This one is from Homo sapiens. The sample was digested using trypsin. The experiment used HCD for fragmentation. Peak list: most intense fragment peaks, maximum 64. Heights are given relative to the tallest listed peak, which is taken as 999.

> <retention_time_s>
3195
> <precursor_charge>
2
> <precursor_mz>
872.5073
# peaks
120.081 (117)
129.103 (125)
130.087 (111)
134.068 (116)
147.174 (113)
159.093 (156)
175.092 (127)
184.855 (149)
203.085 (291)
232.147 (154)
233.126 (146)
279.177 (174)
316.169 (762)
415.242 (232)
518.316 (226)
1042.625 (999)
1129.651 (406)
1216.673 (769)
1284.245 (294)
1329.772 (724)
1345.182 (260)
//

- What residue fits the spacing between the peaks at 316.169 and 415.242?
  Measured gap 99.073 versus residue mass 99.068: a match to valine (V).

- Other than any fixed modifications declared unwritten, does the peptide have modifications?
  No reportable modification.

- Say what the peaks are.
  518.316 y(4)
1042.625 y(8)
1129.651 y(9) +S
1216.673 y(10) +S
1329.772 y(11) +L
203.085 b(2) +MA
316.169 b(3) +L
415.242 b(4) +V
175.092 a(2)
120.081 imm(F)
159.093 imm(W)

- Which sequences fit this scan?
  - MALVLSSPLWKPVFR [99%]

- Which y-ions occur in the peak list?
  y4, y8, y9, y10 and y11.

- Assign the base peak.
  The ion y(8) gives the peak at m/z 1042.625; it corresponds to the last 8 residues (PLWKPVFR), charge 1+.

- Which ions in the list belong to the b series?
  b2, b3 and b4.

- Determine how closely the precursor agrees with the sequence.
  That is an error of +5.4 ppm, since the calculated m/z is 872.5026.